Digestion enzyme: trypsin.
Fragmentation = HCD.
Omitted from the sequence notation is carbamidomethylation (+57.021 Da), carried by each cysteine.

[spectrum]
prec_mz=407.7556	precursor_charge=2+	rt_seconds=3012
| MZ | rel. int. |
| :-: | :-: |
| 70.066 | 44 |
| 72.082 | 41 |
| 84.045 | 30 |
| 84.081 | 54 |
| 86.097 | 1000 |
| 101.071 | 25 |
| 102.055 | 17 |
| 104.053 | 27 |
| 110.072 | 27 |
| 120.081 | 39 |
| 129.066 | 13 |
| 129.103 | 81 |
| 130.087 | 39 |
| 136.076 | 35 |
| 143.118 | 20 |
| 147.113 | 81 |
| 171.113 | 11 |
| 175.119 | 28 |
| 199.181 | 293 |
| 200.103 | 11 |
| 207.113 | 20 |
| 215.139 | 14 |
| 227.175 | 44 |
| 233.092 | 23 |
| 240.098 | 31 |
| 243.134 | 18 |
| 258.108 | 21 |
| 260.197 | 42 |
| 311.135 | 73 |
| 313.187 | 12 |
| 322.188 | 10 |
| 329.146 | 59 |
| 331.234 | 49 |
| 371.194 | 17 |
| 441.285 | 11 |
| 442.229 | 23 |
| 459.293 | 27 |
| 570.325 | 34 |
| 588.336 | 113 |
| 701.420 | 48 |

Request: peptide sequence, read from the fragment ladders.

The precursor has m/z 407.7556 and charge 2+, which gives a neutral mass of 813.497 Da.

The y-ion series, read from the C-terminus, with a start of 19.018 (water plus a proton):
y1 147.113: +128.095 = K
y2 260.197: +113.084 = L/I
y3 331.234: +71.037 = A
y4 459.293: +128.059 = Q
y5 588.336: +129.043 = E
y6 701.420: +113.084 = L/I
MH+ minus the last y ion: 113.08 = L/I

The peptide in the match is LLEQALK, at 813.496 Da by calculation. Telling L from I takes more than these masses.

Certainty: almost certain, 99%
Labelled peaks: immonium L/I = 86.097, a2+ = 199.181, y5+ = 588.336, y1+ = 147.113, y1-H2O+ = 129.103, int(EQA-H2O) = 311.135, int(EQA) = 329.146, immonium K-NH3 = 84.081, y3+ = 331.234, y6+ = 701.420, b2+ = 227.175, y2+ = 260.197, y1-NH3+ = 130.087, y5-H2O+ = 570.325, int(EQ-H2O) = 240.098, immonium E-H2O = 84.045, y4+ = 459.293, immonium Q = 101.071, int(LEQA) = 442.229, int(EQ) = 258.108, int(LE) = 243.134, int(LEQ) = 371.194, immonium E = 102.055, int(LE-CO) = 215.139, int(QAL) = 313.187, y4-H2O+ = 441.285, int(QA) = 200.103